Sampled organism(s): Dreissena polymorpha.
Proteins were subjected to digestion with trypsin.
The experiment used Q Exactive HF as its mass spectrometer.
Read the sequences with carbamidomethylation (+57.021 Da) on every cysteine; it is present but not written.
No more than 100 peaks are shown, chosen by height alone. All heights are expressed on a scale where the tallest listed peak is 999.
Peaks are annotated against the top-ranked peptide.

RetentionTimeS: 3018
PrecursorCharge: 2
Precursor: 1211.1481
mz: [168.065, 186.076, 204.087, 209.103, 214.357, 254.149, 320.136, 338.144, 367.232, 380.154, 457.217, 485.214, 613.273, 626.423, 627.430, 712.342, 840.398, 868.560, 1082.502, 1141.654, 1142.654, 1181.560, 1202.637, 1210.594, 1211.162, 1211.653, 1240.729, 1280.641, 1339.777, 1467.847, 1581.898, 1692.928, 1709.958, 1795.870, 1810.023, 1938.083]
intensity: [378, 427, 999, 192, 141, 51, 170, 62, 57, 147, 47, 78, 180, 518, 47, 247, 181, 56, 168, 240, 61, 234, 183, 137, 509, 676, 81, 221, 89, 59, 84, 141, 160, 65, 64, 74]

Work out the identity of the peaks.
{"626.423": "y6", "868.560": "y8 +NK", "1141.654": "y11 +SGE", "1240.729": "y12 +V", "1339.777": "y13 +V", "1467.847": "y14 +Q", "1581.898": "y15 +N", "1709.958": "y16 +Q", "209.103": "b2 +HA", "338.144": "b3 +E", "485.214": "b4 +F", "613.273": "b5 +Q", "712.342": "b6 +V", "840.398": "b7 +Q", "1082.502": "b9 +NQ", "1181.560": "b10 +V", "1280.641": "b11 +V", "1795.870": "b16", "1692.928": "y16-17", "320.136": "b3-18", "457.217": "a4", "1202.637": "prec-17^2", "254.149": "int(PGV)", "367.232": "int(PGVL)", "627.430": "y6 13C", "1142.654": "y11 13C"}

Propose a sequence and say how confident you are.
HAEFQVQNQVVSGENKPGVLLK
Assignment confidence: 0.99

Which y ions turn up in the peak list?
y6, y8, y11, y12, y13, y14, y15 and y16.

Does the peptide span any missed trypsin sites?
Missed sites: 0.

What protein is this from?
VWFD domain-containing protein (DPMN_105036, A0A9D4H8U5), residues 430 to 451.

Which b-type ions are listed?
b2, b3, b4, b5, b6, b7, b9, b10, b11 and b16.